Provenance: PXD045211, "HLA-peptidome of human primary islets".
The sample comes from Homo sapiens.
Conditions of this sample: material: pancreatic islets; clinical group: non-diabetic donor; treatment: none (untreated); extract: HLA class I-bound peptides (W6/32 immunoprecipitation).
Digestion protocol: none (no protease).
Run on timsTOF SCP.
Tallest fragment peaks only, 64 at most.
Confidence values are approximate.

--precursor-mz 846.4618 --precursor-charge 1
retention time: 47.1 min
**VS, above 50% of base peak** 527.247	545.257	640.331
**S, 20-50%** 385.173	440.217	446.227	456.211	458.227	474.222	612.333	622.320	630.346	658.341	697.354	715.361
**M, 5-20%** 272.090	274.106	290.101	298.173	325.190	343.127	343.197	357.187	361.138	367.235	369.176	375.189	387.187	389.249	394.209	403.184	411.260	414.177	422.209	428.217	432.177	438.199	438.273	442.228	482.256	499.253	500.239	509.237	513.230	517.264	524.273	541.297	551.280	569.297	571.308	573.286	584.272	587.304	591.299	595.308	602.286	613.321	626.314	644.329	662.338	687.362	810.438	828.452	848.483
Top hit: ALASDSIGL
Match probability: 0.99
Elemental formula: C36H63N9O14; Calculated monoisotopic mass: 845.4494 Da; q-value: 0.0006; Stretches of unproven order: A1-L2
Assigned peaks:
- SDS-H2O internal, 272.090
- ASD internal, 274.106
- SDS internal, 290.101
- b(4)-H2O, 325.190
- b(4), 343.197
- ASDS internal, 361.138
- LASD internal, 387.187
- SDSI internal, 403.184
- b(5)-H2O, 440.217
- b(5), 458.227
- a(6), 517.264
- b(6)-H2O, 527.247
- b(6), 545.257
- y(6)-H2O, 573.286
- y(6), 591.299
- a(7), 630.346
- b(7)-H2O, 640.331
- y(7)-H2O, 644.329
- b(7), 658.341
- y(7), 662.338
- a(8), 687.362
- b(8)-H2O, 697.354
- b(8), 715.361
- parent-H2O, 828.452